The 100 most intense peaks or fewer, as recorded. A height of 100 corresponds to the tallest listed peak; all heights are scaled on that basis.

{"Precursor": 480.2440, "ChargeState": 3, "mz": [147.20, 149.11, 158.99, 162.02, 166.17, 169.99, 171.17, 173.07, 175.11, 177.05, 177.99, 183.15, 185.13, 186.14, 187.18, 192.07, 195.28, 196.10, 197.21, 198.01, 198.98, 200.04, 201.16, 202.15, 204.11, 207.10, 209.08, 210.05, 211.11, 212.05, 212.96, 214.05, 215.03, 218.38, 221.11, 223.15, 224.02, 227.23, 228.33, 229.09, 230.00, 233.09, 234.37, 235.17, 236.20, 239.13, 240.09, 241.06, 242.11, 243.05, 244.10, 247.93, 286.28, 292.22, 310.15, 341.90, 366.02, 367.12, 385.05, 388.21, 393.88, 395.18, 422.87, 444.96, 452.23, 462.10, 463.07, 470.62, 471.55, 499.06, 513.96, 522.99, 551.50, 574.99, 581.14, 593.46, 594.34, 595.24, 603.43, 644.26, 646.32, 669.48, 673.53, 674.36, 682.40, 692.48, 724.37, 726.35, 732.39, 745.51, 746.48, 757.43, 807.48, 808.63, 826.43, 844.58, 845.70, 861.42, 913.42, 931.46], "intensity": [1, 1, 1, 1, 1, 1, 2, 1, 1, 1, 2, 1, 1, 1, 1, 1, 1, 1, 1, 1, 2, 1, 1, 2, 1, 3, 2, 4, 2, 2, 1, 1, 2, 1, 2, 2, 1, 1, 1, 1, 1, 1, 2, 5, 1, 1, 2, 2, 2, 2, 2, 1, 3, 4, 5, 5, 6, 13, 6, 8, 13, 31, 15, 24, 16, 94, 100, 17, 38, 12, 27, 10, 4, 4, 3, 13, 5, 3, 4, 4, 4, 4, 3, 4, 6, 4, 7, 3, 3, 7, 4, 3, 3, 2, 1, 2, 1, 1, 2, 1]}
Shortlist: no peptide assigned

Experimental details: Species: Saccharomyces cerevisiae. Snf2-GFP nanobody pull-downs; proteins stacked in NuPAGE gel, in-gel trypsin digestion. Recorded for this sample: material: Snf2-GFP affinity purification; extract: GFP nanobody pull-down, in-gel trypsin digest. Proteins were cut into peptides with trypsin. Data were collected on Orbitrap Fusion. Fragment tolerance: 0.5 m/z.